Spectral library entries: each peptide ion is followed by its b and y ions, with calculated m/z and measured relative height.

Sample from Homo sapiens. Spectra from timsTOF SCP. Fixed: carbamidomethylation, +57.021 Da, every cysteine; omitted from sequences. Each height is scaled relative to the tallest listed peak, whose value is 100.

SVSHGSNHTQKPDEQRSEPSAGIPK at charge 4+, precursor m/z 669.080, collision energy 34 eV
- 244.17 ... 48% y2+
- 274.14 ... 94% b3+
- 357.25 ... 58% y3+
- 403.68 ... 100% b8++
- 411.20 ... 49% b4+
- 454.20 ... 67% b9++
- 468.22 ... 75% b5+
- 485.31 ... 48% y5+
- 518.23 ... 87% b10++
- 521.29 ... 96% y10++
- 572.34 ... 29% y6+
- 582.28 ... 69% b11++
- 585.32 ... 50% y11++
- 630.81 ... 47% b12++
- 669.30 ... 47% b7+
- 669.39 ... 19% y7+
- 688.32 ... 74% b13++
- 755.88 ... 37% y14++
- 798.44 ... 41% y8+
- 806.35 ... 54% b8+
- 819.93 ... 59% y15++
- 907.40 ... 45% b9+
- 1002.96 ... 6% b18++
- 1035.46 ... 38% b10+
- 1159.03 ... 32% b22++
- 1375.63 ... 6% b13+

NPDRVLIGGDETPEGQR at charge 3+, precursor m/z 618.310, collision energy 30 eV
- 489.24 ... 46% y4+
- 583.79 ... 100% b11++
- 586.29 ... 48% y5+
- 695.38 ... 61% b6+
- 808.47 ... 43% b7+
- 865.49 ... 58% b8+
- 1166.58 ... 35% b11+

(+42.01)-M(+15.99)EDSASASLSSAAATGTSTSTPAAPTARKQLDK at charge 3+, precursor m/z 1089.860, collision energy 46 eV
- 319.10 ... 62% b2+
- 434.12 ... 20% b3+
- 521.15 ... 99% b4+
- 528.81 ... 84% y9++
- 592.19 ... 100% b5+
- 679.22 ... 82% b6+
- 750.26 ... 56% b7+
- 837.29 ... 18% b8+
- 966.01 ... 21% y19++
- 1374.21 ... 42% y29++

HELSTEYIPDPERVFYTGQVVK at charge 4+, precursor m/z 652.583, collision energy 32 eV
- 467.22 ... 92% b4+
- 530.33 ... 62% y5+
- 697.32 ... 98% b6+
- 711.89 ... 78% y12++
- 817.93 ... 100% y14++
- 860.38 ... 58% b7+
- 874.47 ... 55% y15++
- 973.46 ... 72% b8+
- 1070.52 ... 61% b9+
- 1185.54 ... 64% b10+

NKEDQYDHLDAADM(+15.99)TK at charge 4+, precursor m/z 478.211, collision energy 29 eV
- 372.19 ... 53% b3+
- 395.20 ... 67% y3+
- 447.19 ... 36% b7++
- 487.21 ... 78% b4+
- 509.24 ... 60% y9++
- 510.22 ... 79% y4+
- 515.71 ... 83% b8++
- 566.75 ... 78% y10++
- 581.26 ... 53% y5+
- 615.27 ... 46% b5+
- 648.28 ... 100% y11++
- 652.30 ... 61% y6+
- 767.32 ... 54% y7+
- 880.41 ... 38% y8+
- 1030.42 ... 40% b8+

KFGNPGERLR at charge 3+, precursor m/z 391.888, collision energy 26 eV
- 364.21 ... 26% y6++
- 421.24 ... 70% y7++
- 444.30 ... 26% y3+
- 449.75 ... 79% y8++
- 523.28 ... 100% y9++
- 573.35 ... 28% y4+
- 630.37 ... 33% y5+
- 727.42 ... 37% y6+
- 730.35 ... 22% b7+

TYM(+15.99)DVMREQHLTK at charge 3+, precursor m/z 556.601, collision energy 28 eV
- 248.16 ... 55% y2+
- 361.24 ... 49% y3+
- 412.15 ... 57% b3+
- 498.30 ... 54% y4+
- 521.78 ... 25% y8++
- 527.18 ... 48% b4+
- 571.31 ... 57% y9++
- 628.82 ... 57% y10++
- 654.28 ... 75% b10++
- 702.34 ... 100% y11++
- 761.34 ... 54% b12++
- 783.87 ... 71% y12++

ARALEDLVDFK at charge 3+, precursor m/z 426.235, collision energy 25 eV
- 271.16 ... 35% b5++
- 294.18 ... 61% y2+
- 299.18 ... 59% b3+
- 409.21 ... 72% y3+
- 412.27 ... 78% b4+
- 508.28 ... 100% y4+
- 541.31 ... 10% b5+
- 603.33 ... 23% y10++
- 621.36 ... 57% y5+
- 656.34 ... 89% b6+
- 736.39 ... 40% y6+
- 769.42 ... 42% b7+

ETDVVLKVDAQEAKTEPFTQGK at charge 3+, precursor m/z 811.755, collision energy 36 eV
- 346.12 ... 63% b3+
- 445.19 ... 44% b4+
- 544.26 ... 50% b5+
- 618.32 ... 100% y11++
- 657.35 ... 45% b6+
- 677.36 ... 38% y6+
- 806.40 ... 72% y7+
- 814.43 ... 40% b15++
- 878.95 ... 67% b16++
- 907.45 ... 44% y8+
- 999.54 ... 35% b9+
- 1044.57 ... 46% y19++
- 1106.58 ... 21% y10+

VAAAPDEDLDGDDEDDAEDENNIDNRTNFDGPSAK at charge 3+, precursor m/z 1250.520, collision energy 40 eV
- 242.15 ... 69% b3+
- 313.19 ... 74% b4+
- 459.26 ... 43% y5+
- 546.78 ... 89% y10++
- 654.31 ... 100% b7+
- 1054.47 ... 44% b11+
- 1291.03 ... 65% y23++

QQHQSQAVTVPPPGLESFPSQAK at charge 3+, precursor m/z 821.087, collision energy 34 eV
- 454.22 ... 64% b8++
- 504.75 ... 74% b9++
- 530.29 ... 31% y5+
- 554.28 ... 50% b10++
- 580.80 ... 29% y11++
- 609.27 ... 29% b5+
- 629.33 ... 44% y12++
- 677.85 ... 100% y13++
- 727.39 ... 87% y14++
- 737.33 ... 45% b6+
- 764.39 ... 5% y7+
- 784.91 ... 33% b15++
- 808.37 ... 46% b7+
- 907.44 ... 45% b8+
- 966.48 ... 38% b18++
- 1006.52 ... 29% y9+
- 1008.49 ... 73% b9+
- 1063.54 ... 35% y10+
- 1107.55 ... 56% b10+
- 1354.70 ... 42% y13+